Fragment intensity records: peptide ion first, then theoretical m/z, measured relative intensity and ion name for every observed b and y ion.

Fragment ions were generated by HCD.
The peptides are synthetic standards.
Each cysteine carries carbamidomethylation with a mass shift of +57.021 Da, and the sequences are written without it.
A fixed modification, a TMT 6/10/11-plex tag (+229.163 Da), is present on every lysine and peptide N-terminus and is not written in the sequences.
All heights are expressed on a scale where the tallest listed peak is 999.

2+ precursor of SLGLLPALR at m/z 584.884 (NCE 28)
175.119 → 999 (y(1))
288.203 → 30 (y(2))
317.202 → 400 (b(1))
430.286 → 280 (b(2))
456.293 → 250 (y(4))
487.308 → 100 (b(3))
569.377 → 140 (y(5))
600.392 → 390 (b(4))
682.461 → 60 (y(6))
713.476 → 829 (b(5))
739.482 → 300 (y(7))
852.567 → 180 (y(8))
881.566 → 250 (b(7))
994.650 → 290 (b(8))

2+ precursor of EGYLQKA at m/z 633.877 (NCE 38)
359.213 → 979 (b(1))
416.234 → 470 (b(2))
447.313 → 989 (y(2))
575.371 → 999 (y(3))
579.298 → 839 (b(3))
589.353 → 579 (b(6)²⁺)
688.456 → 480 (y(4))
692.382 → 749 (b(4))
820.440 → 659 (b(5))
851.519 → 270 (y(5))
908.540 → 859 (y(6))

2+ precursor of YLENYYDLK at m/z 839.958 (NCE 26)
376.276 → 250 (y(1))
393.234 → 320 (b(1))
489.360 → 999 (y(2))
506.318 → 180 (b(2))
604.387 → 130 (y(3))
635.360 → 240 (b(3))
749.403 → 170 (b(4))
767.450 → 150 (y(4))
912.466 → 110 (b(5))
930.513 → 160 (y(5))
1044.556 → 230 (y(6))
1075.530 → 130 (b(6))
1173.599 → 220 (y(7))
1190.557 → 699 (b(7))
1286.683 → 230 (y(8))
1303.641 → 130 (b(8))

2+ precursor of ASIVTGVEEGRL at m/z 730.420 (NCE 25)
132.102 → 20 (y(1))
288.203 → 30 (y(2))
301.207 → 609 (b(1))
345.224 → 999 (y(3))
388.239 → 270 (b(2))
474.267 → 559 (y(4))
501.323 → 420 (b(3))
600.392 → 420 (b(4))
603.310 → 70 (y(5))
664.872 → 779 (b(11)²⁺)
701.440 → 160 (b(5))
758.461 → 80 (b(6))
759.400 → 130 (y(7))
857.529 → 140 (b(7))
860.447 → 150 (y(8))
959.516 → 150 (y(9))
986.572 → 250 (b(8))
1072.600 → 60 (y(10))
1115.615 → 230 (b(9))
1159.632 → 180 (y(11))

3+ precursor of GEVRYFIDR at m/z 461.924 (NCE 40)
175.119 → 999 (y(1))
287.192 → 160 (b(1))
290.146 → 80 (y(2))
336.206 → 180 (b(4)²⁺)
403.230 → 160 (y(3))
416.234 → 629 (b(2))
417.737 → 80 (b(5)²⁺)
484.769 → 170 (y(7)²⁺)
491.271 → 100 (b(6)²⁺)
515.303 → 280 (b(3))
550.298 → 290 (y(4))
605.327 → 90 (b(8)²⁺)
713.362 → 190 (y(5))

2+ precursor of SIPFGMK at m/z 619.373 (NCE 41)
317.202 → 999 (b(1))
376.276 → 210 (y(1))
404.733 → 20 (y(5)²⁺)
430.286 → 330 (b(2))
507.316 → 80 (y(2))
527.339 → 10 (b(3))
564.338 → 240 (y(3))
674.407 → 30 (b(4))
711.406 → 110 (y(4))
731.429 → 40 (b(5))
808.459 → 450 (y(5))
862.469 → 20 (b(6))
921.543 → 30 (y(6))

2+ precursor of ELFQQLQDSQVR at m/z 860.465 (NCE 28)
175.119 → 210 (y(1))
274.187 → 30 (y(2))
359.213 → 350 (b(1))
402.246 → 40 (y(3))
472.297 → 250 (b(2))
489.278 → 999 (y(4))
604.305 → 70 (y(5))
619.365 → 230 (b(3))
732.363 → 110 (y(6))
747.424 → 200 (b(4))
845.448 → 160 (y(7))
875.482 → 190 (b(5))
973.506 → 110 (y(8))
988.567 → 140 (b(6))
1101.565 → 130 (y(9))
1116.625 → 110 (b(7))
1231.652 → 509 (b(8))
1248.633 → 190 (y(10))
1318.684 → 50 (b(9))
1361.717 → 170 (y(11))
1446.743 → 40 (b(10))
1545.811 → 50 (b(11))

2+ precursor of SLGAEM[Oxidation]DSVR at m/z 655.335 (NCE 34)
175.119 → 450 (y(1))
274.187 → 70 (y(2))
317.202 → 270 (b(1))
361.219 → 999 (y(3))
430.286 → 160 (b(2))
476.246 → 70 (y(4))
487.308 → 90 (b(3))
558.345 → 180 (b(4))
687.387 → 330 (b(5))
834.423 → 20 (b(6))
880.383 → 50 (y(8))
949.450 → 120 (b(7))
993.467 → 40 (y(9))
1036.482 → 40 (b(8))
1135.550 → 30 (b(9))